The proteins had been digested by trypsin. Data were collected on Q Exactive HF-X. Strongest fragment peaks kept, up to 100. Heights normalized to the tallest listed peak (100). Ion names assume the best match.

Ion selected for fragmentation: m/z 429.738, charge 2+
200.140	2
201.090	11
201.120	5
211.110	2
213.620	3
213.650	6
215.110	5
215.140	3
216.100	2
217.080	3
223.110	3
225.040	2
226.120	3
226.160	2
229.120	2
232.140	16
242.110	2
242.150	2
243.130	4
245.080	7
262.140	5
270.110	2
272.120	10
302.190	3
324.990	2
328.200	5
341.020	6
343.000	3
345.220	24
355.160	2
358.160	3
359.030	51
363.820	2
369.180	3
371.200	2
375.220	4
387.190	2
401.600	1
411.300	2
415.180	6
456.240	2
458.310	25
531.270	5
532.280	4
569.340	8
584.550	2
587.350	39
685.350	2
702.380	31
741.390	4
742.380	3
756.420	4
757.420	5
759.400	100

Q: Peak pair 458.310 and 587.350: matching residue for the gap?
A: A difference of 129.040 is observed; it matches glutamate (E), residue mass 129.043.

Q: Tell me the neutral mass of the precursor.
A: From (m/z − 1.00728) × 2 we get 857.461 Da.

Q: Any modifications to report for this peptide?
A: No modifications to list.

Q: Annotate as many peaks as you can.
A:
mz,ion
232.140,y2 +GR
345.220,y3 +L
458.310,y4 +L
587.350,y5 +E
702.380,y6 +D
759.400,y7 +G
272.120,b3 +VGD
215.110,y2-NH3
328.200,y3-NH3
569.340,y5-H2O
685.350,y6-NH3
741.390,y7-H2O
742.380,y7-NH3
371.200,y7-H2O++
358.160,internal DEL
415.180,internal GDEL

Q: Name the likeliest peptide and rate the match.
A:
* VGDELLGR: 0.99